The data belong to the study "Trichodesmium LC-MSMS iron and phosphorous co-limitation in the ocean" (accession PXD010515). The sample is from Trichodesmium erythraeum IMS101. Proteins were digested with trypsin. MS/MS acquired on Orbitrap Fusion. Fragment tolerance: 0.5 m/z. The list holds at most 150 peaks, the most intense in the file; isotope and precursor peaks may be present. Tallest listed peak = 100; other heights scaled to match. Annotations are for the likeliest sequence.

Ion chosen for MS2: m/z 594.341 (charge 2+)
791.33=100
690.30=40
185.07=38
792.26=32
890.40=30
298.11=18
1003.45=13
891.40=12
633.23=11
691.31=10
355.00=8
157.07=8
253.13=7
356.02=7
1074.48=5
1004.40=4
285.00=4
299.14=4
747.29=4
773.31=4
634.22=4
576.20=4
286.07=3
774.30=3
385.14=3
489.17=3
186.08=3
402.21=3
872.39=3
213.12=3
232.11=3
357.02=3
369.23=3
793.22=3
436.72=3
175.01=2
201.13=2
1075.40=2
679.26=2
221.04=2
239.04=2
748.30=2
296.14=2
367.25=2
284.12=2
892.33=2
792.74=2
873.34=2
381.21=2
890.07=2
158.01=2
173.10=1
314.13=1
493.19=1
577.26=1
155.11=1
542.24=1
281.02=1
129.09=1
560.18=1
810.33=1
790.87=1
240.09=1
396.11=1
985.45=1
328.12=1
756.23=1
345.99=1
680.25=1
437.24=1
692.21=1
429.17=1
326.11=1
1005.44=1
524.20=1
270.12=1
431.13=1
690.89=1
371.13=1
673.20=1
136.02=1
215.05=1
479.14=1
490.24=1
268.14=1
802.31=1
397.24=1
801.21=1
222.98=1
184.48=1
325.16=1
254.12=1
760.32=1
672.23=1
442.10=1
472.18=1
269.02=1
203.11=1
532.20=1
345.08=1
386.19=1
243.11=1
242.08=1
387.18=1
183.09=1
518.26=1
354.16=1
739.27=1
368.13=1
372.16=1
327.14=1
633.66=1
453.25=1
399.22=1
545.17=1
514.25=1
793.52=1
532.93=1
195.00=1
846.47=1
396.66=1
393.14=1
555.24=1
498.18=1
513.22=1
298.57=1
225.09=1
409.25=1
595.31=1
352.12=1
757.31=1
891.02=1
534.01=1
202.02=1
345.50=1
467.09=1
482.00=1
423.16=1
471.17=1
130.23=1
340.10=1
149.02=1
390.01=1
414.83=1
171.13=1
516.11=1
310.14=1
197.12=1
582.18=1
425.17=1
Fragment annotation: [(175.01, "y1+"), (232.11, "y2+"), (402.21, "y4+"), (489.17, "y5+"), (576.20, "y6+"), (633.23, "y7+"), (690.30, "y8+"), (791.33, "y9+"), (890.40, "y10+"), (1003.45, "y11+"), (1074.48, "y12+"), (185.07, "b2+"), (298.11, "b3+"), (385.14, "y4-NH3+"), (773.31, "y9-H2O+"), (872.39, "y10-H2O+"), (369.23, "a4+"), (386.19, "y4-NH3+ 13C"), (490.24, "y5+ 13C"), (577.26, "y6+ 13C"), (792.26, "y9+ 13C"), (873.34, "y10-H2O+ 13C"), (1004.40, "y11+ 13C"), (1075.40, "y12+ 13C")]
Potential peptides:
1. IALVTGGSSGIGR [0.99]
Elemental formula: C50H90N16O17
Explained intensity: 62%
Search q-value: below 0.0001
Protein: Short-chain dehydrogenase/reductase SDR (Tery_2914, Q110J2)
Species: Trichodesmium erythraeum
Residues the ladder does not order: G10-I11